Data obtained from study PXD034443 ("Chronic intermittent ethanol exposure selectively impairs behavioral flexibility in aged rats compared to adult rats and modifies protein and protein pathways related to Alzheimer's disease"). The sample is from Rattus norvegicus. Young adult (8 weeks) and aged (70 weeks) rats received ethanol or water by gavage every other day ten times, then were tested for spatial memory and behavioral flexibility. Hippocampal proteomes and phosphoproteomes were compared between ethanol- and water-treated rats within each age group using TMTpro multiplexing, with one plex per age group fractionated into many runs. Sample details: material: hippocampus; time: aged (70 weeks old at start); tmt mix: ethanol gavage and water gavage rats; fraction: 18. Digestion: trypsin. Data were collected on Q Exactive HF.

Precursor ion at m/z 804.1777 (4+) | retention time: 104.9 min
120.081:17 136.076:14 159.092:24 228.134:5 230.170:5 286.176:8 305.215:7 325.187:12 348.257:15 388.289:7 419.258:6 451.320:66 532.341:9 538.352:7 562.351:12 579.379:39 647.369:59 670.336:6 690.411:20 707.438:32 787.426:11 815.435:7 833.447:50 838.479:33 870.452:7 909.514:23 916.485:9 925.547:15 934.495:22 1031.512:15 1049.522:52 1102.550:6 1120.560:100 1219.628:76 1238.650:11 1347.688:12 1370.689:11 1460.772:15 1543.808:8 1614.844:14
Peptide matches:
1) (tmtpro)-NLDWTDAVQLTALVMSNQAMQQK(tmtpro) 99%
Chemical formula: C127[13C]14H231N33[15N]4O43S2; Monoisotopic mass: 3212.6819 Da; Precursor mass error: -0.1 ppm; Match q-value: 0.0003; Stretches of unproven order: T11-M15, S16-Q18
Identified fragments:
* 451.320 = y1
* 579.379 = y2
* 707.438 = y3
* 838.479 = y4
* 909.514 = y5
* 1238.650 = y8
* 419.258 = b1
* 532.341 = b2
* 647.369 = b3
* 833.447 = b4
* 934.495 = b5
* 1049.522 = b6
* 1120.560 = b7
* 1219.628 = b8
* 1347.688 = b9
* 1460.772 = b10
* 562.351 = y2-NH3
* 690.411 = y3-NH3
* 815.435 = b4-H2O
* 916.485 = b5-H2O
* 1031.512 = b6-H2O
* 1102.550 = b7-H2O
* 1543.808 = b11-H2O
* 1614.844 = b12-H2O
* 228.134 = int(VQ)
* 286.176 = int(LTA)
* 159.092 = W immonium
* 305.215 = cleaved tag